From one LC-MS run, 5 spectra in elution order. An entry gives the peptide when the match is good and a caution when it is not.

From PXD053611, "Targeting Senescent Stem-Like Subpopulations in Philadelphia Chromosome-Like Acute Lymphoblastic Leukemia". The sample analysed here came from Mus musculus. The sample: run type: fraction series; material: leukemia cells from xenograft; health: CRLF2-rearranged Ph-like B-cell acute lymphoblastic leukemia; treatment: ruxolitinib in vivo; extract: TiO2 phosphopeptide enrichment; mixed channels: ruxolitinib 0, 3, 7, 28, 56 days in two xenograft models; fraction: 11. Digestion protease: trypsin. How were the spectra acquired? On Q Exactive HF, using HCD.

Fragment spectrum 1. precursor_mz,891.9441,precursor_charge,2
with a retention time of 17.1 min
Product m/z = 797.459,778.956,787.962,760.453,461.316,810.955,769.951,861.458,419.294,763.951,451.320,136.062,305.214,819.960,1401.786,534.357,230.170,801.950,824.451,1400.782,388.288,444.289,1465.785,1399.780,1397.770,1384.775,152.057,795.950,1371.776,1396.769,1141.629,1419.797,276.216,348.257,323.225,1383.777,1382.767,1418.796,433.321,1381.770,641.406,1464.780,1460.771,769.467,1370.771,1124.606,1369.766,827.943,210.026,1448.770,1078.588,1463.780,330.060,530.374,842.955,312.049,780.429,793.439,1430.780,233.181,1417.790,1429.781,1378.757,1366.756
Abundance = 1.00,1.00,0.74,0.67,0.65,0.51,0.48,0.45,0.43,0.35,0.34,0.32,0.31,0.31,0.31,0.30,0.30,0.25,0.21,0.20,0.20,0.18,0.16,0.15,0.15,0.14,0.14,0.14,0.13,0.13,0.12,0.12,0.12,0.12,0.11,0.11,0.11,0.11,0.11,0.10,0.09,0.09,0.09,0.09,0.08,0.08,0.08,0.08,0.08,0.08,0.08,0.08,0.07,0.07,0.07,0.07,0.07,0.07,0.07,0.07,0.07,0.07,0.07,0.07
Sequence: [TMTpro]-RPM[Oxidation]SS[Phospho]PEM[Oxidation]K[TMTpro]
Reliability: 0.35
Also possible: [TMTpro]-RPM[Oxidation]S[Phospho]SPEM[Oxidation]K[TMTpro] [0.10]
Too few site-determining ions to place the modification firmly.
Peak annotations, taking the likeliest candidate: y4-CH4SO 760.45; b1 461.32; b5-H3PO4 861.46; y1 451.32; tag ion 305.21; y2-CH4SO 534.36; y4 824.45; a1 433.32; b3-CH4SO 641.41; a2 530.37; p-H3PO4++ 842.96

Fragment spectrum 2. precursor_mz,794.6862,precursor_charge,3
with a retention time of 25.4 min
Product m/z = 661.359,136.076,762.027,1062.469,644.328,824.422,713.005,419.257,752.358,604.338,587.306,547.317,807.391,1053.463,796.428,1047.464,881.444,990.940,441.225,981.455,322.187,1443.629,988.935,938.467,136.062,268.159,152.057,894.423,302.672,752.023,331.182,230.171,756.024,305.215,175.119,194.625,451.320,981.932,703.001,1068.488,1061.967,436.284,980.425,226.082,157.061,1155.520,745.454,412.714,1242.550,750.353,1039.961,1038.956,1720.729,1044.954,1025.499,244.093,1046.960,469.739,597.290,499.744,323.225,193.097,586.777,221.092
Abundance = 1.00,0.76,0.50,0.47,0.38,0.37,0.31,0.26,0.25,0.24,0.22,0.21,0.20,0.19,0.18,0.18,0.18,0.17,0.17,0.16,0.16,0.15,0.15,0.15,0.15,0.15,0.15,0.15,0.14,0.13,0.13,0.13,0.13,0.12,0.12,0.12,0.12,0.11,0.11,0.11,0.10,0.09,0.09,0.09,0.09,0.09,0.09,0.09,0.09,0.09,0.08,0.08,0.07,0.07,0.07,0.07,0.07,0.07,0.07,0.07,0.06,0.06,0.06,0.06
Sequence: [TMTpro]-NQGGYGGSSSSSSYGS[Phospho]GRRF
Reliability: 0.50
Also possible: [TMTpro]-NQGGYGGSSSSSS[Phospho]YGSGRRF [0.20]; [TMTpro]-NQGGYGGSSSSS[Phospho]SYGSGRRF [0.20]
Too few site-determining ions to place the modification firmly.
Peak annotations, taking the likeliest candidate: b4 661.36; imm. Y 136.08; p-H3PO4+++ 762.03; b4-NH3 644.33; b5 824.42; b1 419.26; b3 604.34; b3-NH3 587.31; b2 547.32; b5-NH3 807.39; a5 796.43; b6 881.44; y2 322.19; b13-NH3 1443.63; b7 938.47; y4++ 268.16; y5-H3PO4++ 302.67; y6-H3PO4++ 331.18; tag ion 305.22; y7-H3PO4++ 412.71; b8 1025.50; y9-H3PO4++ 499.74; internal GY-CO 193.10; y11-H3PO4++ 586.78; internal GY 221.09

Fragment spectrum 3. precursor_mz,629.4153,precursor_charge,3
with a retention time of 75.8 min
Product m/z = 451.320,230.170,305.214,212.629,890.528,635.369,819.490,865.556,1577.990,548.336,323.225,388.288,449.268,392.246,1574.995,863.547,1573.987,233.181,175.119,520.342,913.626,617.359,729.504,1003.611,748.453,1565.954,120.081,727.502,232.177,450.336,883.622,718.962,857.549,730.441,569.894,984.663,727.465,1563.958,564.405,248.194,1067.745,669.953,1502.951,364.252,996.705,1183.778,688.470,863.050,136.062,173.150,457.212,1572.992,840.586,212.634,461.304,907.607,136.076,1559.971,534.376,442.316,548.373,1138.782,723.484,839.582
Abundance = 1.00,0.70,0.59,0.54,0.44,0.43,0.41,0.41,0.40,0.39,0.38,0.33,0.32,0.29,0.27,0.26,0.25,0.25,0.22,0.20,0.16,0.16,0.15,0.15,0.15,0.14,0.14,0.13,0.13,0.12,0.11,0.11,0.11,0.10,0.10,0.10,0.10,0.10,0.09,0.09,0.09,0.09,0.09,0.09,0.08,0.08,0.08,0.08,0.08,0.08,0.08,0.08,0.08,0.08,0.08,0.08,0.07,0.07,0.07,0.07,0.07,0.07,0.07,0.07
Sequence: [TMTpro]-SGVSLAALK[TMTpro]K[TMTpro]
Reliability: 0.99
Intensity explained: 44%; Bond coverage: 9 of 9; Stretches of unproven order: none
Peak annotations: y1 451.32; tag ion 305.21; b7 890.53; b4 635.37; b6 819.49; b3 548.34; b2 449.27; b1 392.25; a3 520.34; b4-H2O 617.36; b8 1003.61; b5 748.45; y2 883.62; b5-H2O 730.44; y5++ 569.89; y4 1067.75; y7++ 669.95; a1 364.25; y3 996.71; internal AALK[TMTpro] 688.47; y4++ 534.38; y2++ 442.32; y5 1138.78

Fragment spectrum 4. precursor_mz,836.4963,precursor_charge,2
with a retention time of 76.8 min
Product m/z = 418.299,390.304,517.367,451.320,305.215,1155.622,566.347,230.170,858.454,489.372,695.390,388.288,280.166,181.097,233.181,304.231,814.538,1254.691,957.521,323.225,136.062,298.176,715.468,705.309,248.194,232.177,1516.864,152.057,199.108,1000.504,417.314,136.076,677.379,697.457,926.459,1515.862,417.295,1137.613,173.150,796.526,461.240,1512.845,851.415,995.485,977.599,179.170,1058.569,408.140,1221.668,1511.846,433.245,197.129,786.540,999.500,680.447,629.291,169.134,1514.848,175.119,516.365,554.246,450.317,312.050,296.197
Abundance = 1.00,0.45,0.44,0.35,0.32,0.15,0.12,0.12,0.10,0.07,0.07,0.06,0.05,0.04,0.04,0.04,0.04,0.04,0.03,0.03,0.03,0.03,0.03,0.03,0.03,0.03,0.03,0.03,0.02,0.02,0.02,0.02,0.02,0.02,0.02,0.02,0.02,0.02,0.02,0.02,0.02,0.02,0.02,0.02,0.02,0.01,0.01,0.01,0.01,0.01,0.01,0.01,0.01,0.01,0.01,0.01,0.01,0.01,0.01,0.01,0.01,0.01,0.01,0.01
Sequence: [TMTpro]-IVPTVYEDK[TMTpro]
Reliability: 0.99
Intensity explained: 82%; Bond coverage: 8 of 8; Source protein: Endoplasmic reticulum-Golgi intermediate compartment protein 1 (Ergic1, Q9DC16); Location: 191-199; Stretches of unproven order: none
Peak annotations: b1 418.30; a1 390.30; b2 517.37; y1 451.32; tag ion 305.22; y7 1155.62; y2 566.35; y4 858.45; a2 489.37; y3 695.39; internal VPT-H2O 280.17; internal PT-H2O 181.10; b5 814.54; y8 1254.69; y5 957.52; internal VPT 298.18; b4 715.47; internal PTVYED 705.31; internal PT 199.11; imm. Y 136.08; y3-H2O 677.38; b4-H2O 697.46; y7-H2O 1137.61; b5-H2O 796.53; internal PTVY 461.24; b6 977.60; y6 1058.57; internal YED 408.14; b8 1221.67; internal VP 197.13; a5 786.54; internal VP-CO 169.13

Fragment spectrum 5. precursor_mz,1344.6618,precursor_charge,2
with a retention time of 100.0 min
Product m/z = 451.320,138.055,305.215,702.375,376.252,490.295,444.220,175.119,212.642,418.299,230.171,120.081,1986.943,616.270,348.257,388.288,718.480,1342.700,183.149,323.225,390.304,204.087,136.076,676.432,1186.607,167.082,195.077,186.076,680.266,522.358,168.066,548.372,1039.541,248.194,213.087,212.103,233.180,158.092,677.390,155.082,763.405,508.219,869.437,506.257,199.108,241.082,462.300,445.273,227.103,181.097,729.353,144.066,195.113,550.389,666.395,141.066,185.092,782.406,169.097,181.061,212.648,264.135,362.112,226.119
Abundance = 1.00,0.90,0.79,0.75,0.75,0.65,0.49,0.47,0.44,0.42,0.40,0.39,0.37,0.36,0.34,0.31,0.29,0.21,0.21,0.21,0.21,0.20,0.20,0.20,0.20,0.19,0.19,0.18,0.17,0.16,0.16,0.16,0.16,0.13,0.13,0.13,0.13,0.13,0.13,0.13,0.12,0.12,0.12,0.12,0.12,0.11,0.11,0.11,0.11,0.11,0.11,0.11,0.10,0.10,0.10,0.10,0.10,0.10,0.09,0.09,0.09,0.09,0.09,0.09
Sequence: [TMTpro]-ANPDPNC[Carbamidomethyl]C[Carbamidomethyl]LGVFGLSLYTTER
Reliability: 0.99
Intensity explained: 38%; Bond coverage: 10 of 20; Source protein: Transformer-2 protein homolog beta (Tra2b, P62996); Location: 112-132; Stretches of unproven order: P3-D4, P5-L9, G10-V11, G13-L14, L16-Y17, T18-E20
Peak annotations: tag ion 305.22; b4 702.38; b1 376.25; b2 490.30; y1 175.12; imm. F 120.08; y17 1986.94; a1 348.26; y12 1342.70; imm. Y 136.08; y10 1186.61; y9 1039.54; y1-NH3 158.09; y7 869.44; y4 506.26; a2 462.30; y6 782.41